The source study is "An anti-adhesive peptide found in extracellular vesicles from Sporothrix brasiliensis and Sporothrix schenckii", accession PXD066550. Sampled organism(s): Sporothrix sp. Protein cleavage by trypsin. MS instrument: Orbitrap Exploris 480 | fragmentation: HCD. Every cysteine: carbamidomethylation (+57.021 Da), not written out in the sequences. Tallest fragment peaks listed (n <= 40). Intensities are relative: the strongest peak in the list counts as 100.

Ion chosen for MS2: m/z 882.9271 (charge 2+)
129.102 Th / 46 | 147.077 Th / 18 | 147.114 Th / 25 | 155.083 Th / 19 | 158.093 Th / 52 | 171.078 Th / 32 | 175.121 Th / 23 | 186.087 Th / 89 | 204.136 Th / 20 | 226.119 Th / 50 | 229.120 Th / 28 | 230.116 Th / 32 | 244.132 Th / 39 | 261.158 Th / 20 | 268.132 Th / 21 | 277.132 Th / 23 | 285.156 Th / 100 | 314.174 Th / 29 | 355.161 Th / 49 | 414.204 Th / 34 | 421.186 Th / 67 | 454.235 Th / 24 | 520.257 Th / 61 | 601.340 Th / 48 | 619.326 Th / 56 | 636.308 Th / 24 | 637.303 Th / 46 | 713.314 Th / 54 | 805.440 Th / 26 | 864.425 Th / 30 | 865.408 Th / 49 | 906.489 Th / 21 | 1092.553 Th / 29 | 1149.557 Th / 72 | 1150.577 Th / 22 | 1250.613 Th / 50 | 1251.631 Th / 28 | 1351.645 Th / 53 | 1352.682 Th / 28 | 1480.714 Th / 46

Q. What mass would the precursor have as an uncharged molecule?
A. Taking the proton mass 1.00728 off the m/z and then multiplying by 2 gives 1763.840 Da.

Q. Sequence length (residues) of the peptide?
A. Number of residues: 18.

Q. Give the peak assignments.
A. b3 285.156, b2 186.087, y12 1149.557, y4 421.186, y5 520.257, y6 619.326, b8-NH3 713.314, y14 1351.645, a2 158.093, y13 1250.613, y1-H2O 129.102, y15 1480.714, y3-NH3 244.132, b4 414.204, y11 1092.553, int. VE 229.120, y8 805.440, y1 147.114, b3-NH3 268.132, y9 906.489, y2 204.136, y3 261.158

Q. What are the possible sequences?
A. NAVETTGGETSVVVCGGK, probability 99%

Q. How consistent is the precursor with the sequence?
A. Error +2.1 ppm vs. calculated m/z 882.9253.

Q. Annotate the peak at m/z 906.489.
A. For m/z 906.489, the assignment is y9: the last 9 residues (TSVVVCGGK), charge 1+.

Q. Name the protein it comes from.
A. ferric-chelate reductase (NADPH) (FRP1_2, A0ABP0CP07, Sporothrix eucalyptigena), residues 617 to 634; the same sequence is also encoded elsewhere (other genes: 1).

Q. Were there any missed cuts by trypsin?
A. Missed sites: 0.